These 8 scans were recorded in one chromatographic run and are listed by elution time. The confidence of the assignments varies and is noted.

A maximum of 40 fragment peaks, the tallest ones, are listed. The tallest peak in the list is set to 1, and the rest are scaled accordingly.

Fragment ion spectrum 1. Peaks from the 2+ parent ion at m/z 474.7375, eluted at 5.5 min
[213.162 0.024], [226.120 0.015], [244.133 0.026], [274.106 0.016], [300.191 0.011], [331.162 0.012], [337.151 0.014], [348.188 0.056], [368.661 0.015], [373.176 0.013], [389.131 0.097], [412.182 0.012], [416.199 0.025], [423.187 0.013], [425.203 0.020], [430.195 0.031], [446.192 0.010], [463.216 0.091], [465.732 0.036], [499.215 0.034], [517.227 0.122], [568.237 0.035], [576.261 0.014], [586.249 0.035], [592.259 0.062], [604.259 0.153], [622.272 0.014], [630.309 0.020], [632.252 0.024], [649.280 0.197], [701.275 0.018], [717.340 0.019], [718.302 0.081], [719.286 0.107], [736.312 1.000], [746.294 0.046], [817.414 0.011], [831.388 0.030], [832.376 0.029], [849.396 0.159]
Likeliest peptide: VLSGEDKSN (confidence 99%)
Peak identities: 348.19 y3 | 463.22 y4 | 592.26 y5 | 649.28 y6 | 736.31 y7 | 368.66 y7++ | 849.40 y8 | 425.20 y8++ | 213.16 b2 | 300.19 b3 | 331.16 y3-NH3 | 446.19 y4-NH3 | 632.25 y6-NH3 | 718.30 y7-H2O | 719.29 y7-NH3 | 831.39 y8-H2O | 832.38 y8-NH3 | 416.20 y8-H2O++ | 465.73 parent-H2O++ | 274.11 internal SGE | 389.13 internal SGED | 430.20 internal GEDK

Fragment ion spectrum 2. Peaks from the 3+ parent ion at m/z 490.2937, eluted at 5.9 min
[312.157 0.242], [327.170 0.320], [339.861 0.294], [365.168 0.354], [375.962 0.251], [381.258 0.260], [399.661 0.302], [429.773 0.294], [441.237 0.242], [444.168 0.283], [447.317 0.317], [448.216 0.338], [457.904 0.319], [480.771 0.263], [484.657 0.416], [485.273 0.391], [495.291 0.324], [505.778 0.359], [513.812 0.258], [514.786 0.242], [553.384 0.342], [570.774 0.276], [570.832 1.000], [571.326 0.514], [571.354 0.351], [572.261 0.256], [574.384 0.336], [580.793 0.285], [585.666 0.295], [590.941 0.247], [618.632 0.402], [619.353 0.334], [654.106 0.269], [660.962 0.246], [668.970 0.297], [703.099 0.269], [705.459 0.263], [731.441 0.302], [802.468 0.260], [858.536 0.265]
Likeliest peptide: KSIPADNQIKARK (confidence 60%)
Peak identities: 570.83 y10++

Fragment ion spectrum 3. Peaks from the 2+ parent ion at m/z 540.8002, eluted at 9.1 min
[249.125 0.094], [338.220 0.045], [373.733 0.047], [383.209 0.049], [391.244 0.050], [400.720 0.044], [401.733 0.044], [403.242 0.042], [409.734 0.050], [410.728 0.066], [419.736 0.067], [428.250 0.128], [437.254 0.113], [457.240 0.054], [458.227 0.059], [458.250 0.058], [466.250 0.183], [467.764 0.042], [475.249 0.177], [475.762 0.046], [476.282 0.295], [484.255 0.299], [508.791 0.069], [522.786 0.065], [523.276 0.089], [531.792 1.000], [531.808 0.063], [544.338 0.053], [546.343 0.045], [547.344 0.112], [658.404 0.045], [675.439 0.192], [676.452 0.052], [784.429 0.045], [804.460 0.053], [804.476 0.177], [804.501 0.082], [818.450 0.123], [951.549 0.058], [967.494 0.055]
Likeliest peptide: EFEKRKML (confidence 99%)
Peak identities: 391.24 y3 | 547.34 y4 | 675.44 y5 | 338.22 y5++ | 804.48 y6 | 951.55 y7 | 476.28 y7++ | 818.45 b6 | 409.73 b6++ | 475.25 b7++ | 658.40 y5-NH3 | 467.76 y7-NH3++ | 400.72 b6-H2O++ | 466.25 b7-H2O++ | 249.13 a2 | 531.79 parent-H2O++

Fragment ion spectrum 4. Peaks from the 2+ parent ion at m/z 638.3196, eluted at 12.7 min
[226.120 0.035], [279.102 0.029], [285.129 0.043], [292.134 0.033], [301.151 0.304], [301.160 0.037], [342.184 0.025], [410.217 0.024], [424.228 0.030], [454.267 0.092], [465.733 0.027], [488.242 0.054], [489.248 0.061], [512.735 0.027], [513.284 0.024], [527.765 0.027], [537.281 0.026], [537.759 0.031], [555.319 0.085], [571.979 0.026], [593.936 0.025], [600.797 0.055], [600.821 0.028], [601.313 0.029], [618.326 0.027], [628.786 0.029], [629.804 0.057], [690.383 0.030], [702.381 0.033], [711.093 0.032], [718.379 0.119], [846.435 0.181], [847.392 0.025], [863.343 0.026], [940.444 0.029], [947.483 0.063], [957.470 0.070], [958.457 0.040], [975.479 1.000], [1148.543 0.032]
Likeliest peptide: KPDITYQEPQG (confidence 99%)
Peak identities: 301.15 y3 | 454.27 b4 | 555.32 b5 | 718.38 b6 | 846.44 b7 | 975.48 b8 | 488.24 b8++ | 600.80 b10++ | 957.47 b8-H2O | 958.46 b8-NH3 | 527.77 b9-H2O++ | 690.38 a6 | 947.48 a8 | 629.80 parent-NH3++ | 226.12 internal PQ

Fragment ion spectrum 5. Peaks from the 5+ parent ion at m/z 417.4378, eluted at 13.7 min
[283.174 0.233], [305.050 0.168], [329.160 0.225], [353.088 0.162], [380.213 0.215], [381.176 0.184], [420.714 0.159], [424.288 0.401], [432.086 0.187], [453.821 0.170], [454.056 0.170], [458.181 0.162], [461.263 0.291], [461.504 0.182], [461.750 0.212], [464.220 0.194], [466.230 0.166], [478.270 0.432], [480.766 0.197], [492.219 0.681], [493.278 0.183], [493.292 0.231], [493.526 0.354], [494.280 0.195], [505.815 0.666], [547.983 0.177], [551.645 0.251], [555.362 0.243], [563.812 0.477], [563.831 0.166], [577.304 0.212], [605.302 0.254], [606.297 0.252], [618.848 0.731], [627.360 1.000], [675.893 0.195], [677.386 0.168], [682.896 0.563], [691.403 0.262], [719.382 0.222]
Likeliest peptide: LGRDYPKGADYFKRRLK (confidence 90%)
Peak identities: 424.29 y6++ | 505.82 y7++ | 627.36 y10++ | 691.40 y11++ | 547.98 y13+++ | 605.30 b5 | 555.36 y4-NH3 | 618.85 y10-NH3++ | 682.90 y11-NH3++ | 283.17 internal PKG | 492.22 internal GRDY

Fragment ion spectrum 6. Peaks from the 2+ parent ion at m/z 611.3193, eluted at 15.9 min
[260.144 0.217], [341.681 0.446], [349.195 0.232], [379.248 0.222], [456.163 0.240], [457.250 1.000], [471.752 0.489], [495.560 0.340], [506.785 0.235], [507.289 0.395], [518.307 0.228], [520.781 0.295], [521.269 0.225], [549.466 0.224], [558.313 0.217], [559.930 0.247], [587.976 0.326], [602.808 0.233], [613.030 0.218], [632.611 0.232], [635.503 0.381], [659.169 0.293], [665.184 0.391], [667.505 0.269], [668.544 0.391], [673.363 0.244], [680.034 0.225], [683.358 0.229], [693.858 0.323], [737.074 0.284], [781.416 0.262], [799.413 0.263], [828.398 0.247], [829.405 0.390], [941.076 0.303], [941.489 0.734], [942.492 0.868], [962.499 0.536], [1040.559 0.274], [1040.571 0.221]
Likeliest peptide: MKGPREEIVY (confidence 90%)
Peak identities: 962.50 y8 | 260.14 b2 | 828.40 b7 | 941.49 b8 | 1040.56 b9 | 520.78 b9++ | 602.81 parent-NH3++ | 942.49 b8 isotope

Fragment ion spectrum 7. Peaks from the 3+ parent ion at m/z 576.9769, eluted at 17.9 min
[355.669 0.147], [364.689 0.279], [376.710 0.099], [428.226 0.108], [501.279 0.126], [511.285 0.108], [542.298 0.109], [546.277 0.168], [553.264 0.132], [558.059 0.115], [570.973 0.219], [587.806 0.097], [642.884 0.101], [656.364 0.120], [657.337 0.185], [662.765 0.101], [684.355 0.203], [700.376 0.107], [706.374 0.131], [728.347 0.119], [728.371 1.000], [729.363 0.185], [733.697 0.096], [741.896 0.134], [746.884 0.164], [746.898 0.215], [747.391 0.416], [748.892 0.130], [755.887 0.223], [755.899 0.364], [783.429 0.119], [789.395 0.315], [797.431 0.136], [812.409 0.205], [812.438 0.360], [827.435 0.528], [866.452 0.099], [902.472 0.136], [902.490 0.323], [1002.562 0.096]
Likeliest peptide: AREATQAVLDKPETLS (confidence 99%)
Peak identities: 546.28 y5 | 789.40 y7 | 902.49 y8 | 501.28 y9++ | 428.23 b4 | 657.34 b6 | 728.37 b7 | 364.69 b7++ | 827.44 b8 | 755.90 b14++ | 812.44 b15++ | 656.36 y6-H2O | 746.90 b14-H2O++ | 747.39 b14-NH3++ | 700.38 a7 | 570.97 parent-H2O+++

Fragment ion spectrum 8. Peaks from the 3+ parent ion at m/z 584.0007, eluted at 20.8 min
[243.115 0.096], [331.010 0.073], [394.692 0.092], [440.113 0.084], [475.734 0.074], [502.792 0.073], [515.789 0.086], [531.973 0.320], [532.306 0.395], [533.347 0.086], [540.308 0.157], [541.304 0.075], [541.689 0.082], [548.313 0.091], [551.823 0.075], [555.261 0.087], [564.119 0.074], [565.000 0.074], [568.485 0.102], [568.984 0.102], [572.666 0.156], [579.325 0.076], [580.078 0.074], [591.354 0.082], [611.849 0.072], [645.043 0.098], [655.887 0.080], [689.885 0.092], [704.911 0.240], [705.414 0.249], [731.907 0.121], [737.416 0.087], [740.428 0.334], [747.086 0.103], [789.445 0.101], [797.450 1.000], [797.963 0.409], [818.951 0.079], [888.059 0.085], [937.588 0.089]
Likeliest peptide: GVNADVEKHLELGKKL (confidence 90%)
Peak identities: 937.59 y8 | 533.35 y9++ | 704.91 y12++ | 740.43 y13++ | 797.45 y14++ | 531.97 y14+++ | 475.73 b9++ | 731.91 y13-NH3++ | 532.31 y14+++ isotope | 705.41 y12++ isotope

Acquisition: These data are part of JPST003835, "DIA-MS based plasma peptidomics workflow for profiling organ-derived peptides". Taxonomy: Mus musculus. Conditions of this sample: material: liver; extract: endogenous peptide extract. Protease: none. The instrument used was timsTOF HT.